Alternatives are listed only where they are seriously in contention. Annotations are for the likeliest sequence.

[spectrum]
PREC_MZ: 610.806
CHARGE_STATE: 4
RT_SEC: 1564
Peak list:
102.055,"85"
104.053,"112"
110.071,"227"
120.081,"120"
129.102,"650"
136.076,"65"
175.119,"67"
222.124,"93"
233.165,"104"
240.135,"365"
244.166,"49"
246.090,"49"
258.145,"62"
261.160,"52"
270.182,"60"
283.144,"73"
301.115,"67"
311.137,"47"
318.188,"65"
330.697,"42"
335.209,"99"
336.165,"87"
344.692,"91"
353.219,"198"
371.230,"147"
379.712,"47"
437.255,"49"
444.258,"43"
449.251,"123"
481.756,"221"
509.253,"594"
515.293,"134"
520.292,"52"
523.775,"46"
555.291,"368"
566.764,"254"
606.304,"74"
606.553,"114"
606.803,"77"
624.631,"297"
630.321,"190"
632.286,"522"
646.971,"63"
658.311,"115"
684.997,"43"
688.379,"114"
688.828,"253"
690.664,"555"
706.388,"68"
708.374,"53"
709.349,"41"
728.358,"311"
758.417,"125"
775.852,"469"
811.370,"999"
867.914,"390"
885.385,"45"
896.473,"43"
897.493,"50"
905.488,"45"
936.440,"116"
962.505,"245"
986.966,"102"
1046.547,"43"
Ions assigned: 811.37 = y14++, 509.25 = y9++, 690.66 = y18+++, 632.29 = y11++, 775.85 = y13++, 867.91 = y15++, 240.14 = b2-H2O, 728.36 = y19+++, 624.63 = y16+++, 566.76 = y10++, 688.83 = y12++, 110.07 = imm H, 353.22 = b3-H2O, 371.23 = b3, 449.25 = int(LPTH), 936.44 = y16++, 658.31 = y17+++, 688.38 = b6-H2O, 606.55 = precursor-NH3++++, 104.05 = imm M, 986.97 = y17++, 344.69 = b6-H2O++, 336.17 = int(PTH), 102.06 = a1, 606.80 = precursor-NH3++++ isotope, 606.30 = precursor-H2O++++, 706.39 = b6, 175.12 = y1, 258.15 = b2, 520.29 = int(PTHIA), 246.09 = int(AC(pam)), 523.78 = b9-H2O++, 1046.55 = b9-H2O
Best match: EKLPTHIAC(pam)IMDGNGRWANSR 90%
Modified residues: propionamide on C9
Formula: C103H166N34O31S2
Cleavages seen: 12 of 20
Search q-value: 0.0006
Protein: Isoprenyl transferase (Amuc_1193, B2URD3)
Residues: 7-27
Protein's organism: Akkermansia muciniphila
Precursor neutral mass: 2439.195 Da
Order not shown by the fragments: E1-K2, G13-S20

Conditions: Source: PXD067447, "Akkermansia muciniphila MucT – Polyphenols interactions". Material from Akkermansia muciniphila ATCC BAA-835 was analysed. Peptides were generated by digestion with trypsin. Instrument = Orbitrap Exploris 480; fragmentation = HCD.